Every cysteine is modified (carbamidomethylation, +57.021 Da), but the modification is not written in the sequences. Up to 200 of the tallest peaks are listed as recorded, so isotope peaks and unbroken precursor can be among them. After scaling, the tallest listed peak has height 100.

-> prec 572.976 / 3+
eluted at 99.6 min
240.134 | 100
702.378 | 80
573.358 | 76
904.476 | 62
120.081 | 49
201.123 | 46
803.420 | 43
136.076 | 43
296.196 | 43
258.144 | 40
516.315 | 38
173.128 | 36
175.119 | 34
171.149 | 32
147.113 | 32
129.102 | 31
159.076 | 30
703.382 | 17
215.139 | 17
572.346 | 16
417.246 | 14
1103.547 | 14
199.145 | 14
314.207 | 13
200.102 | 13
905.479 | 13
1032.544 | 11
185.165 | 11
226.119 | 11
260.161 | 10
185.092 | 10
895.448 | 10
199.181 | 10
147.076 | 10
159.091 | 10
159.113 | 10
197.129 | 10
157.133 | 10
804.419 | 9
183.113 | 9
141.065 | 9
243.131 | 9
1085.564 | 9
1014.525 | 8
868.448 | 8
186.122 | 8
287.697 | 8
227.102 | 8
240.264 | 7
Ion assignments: 175.119 [y(1)] | 417.246 [y(3)] | 516.315 [y(4)] | 702.378 [y(6)] | 803.420 [y(7)] | 904.476 [y(8)] | 1032.544 [y(9)] | 1103.547 [y(10)] | 159.076 [b(2)] | 258.144 [b(3)] | 1014.525 [y(9)-H2O] | 1085.564 [y(10)-H2O] | 141.065 [b(2)-H2O] | 240.134 [b(3)-H2O] | 171.149 [internal-VV-CO] | 173.128 [internal-SI-CO] | 183.113 [internal-SI-H2O] | 199.145 [internal-VV] | 200.102 [internal-AQ] | 201.123 [internal-SI] | 215.139 [internal-LE-CO] | 243.131 [internal-LE] | 703.382 [y(6) iso1] | 804.419 [y(7) iso1] | 905.479 [y(8) iso1]
Assignment: ASVVGSIAQTTGEVLER
Posterior probability: 0.99
Modifications: none
Explained intensity: 61%
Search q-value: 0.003
Observed mass: 1715.906 Da

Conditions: Recorded for this sample: organism: human gut metagenome; material: feces. The digestion used trypsin. Instrument | Q Exactive HF.